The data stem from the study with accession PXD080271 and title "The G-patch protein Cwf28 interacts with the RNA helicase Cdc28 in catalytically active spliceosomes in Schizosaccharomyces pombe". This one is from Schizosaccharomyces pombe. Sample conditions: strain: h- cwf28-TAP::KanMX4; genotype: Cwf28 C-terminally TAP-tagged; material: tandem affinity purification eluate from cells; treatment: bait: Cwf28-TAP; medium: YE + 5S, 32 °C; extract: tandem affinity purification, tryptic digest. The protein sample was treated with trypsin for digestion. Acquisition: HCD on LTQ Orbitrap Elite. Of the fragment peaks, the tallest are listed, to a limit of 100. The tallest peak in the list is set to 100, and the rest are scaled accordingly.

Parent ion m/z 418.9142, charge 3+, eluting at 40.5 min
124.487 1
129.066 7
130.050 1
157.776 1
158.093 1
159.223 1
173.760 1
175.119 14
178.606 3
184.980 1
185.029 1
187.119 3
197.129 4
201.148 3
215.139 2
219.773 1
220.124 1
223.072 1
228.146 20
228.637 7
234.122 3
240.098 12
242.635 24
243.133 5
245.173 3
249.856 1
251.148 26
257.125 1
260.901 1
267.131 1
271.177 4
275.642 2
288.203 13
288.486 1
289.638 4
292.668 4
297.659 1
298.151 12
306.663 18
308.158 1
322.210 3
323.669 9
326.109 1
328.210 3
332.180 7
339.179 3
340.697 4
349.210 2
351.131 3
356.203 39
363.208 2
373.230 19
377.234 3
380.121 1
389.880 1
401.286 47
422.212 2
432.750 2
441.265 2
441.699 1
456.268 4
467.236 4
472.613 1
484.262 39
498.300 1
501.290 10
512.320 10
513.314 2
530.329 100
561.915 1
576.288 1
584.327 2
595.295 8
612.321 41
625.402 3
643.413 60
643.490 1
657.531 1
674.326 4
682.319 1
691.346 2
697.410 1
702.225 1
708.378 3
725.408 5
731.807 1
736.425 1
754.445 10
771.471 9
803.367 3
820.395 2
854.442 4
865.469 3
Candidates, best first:
- RAQQQLEILR (secure, 99%)
Molecular formula: C53H95N19O16; Calculated mass: 1253.7204 Da; Share of listed intensity explained: 74%; Bonds covered: 8 of 9; Neutral mass: 1253.721 Da; Stretches of unproven order: R1-A2
Peak identities:
158.093 y1-NH3
175.119 y1
178.606 b3++
201.148 y3++
215.139 internal-LE-CO
228.146 b2
234.122 b4-NH3++
242.635 b4++
243.133 internal-LE
257.125 internal-QQ
271.177 y2-NH3
288.203 y2
297.659 b5-H2O++
298.151 b5-NH3++
306.663 b5++
322.210 y5++
328.210 a3
339.179 b3-NH3
356.203 b3
363.208 b6++
377.234 y6-H2O++
401.286 y3
441.265 y7-H2O++
456.268 a4
467.236 b4-NH3
484.262 b4
512.320 y4-H2O
530.329 y4
584.327 a5
595.295 b5-NH3
612.321 b5
625.402 y5-H2O
643.413 y5
697.410 a6
708.378 b6-NH3
725.408 b6
754.445 y6-NH3
771.471 y6
854.442 b7